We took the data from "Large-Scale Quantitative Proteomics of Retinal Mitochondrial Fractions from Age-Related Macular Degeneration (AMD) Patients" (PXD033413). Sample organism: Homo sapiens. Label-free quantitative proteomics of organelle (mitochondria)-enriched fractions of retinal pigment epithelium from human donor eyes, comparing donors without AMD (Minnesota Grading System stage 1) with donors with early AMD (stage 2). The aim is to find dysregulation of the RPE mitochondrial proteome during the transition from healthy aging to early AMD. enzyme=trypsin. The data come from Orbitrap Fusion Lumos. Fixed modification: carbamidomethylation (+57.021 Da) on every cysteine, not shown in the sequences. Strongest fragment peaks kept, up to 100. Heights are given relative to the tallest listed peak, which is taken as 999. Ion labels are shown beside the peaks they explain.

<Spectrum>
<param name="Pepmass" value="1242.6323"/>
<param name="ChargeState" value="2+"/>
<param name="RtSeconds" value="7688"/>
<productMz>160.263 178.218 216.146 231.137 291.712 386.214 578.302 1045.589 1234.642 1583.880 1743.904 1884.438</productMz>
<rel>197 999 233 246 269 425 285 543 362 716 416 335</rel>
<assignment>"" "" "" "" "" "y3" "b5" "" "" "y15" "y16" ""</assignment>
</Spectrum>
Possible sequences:
- VLNNHYCPGGFVNILGFPVPNR (confidence 0.60)
Observed mass: 2483.250 Da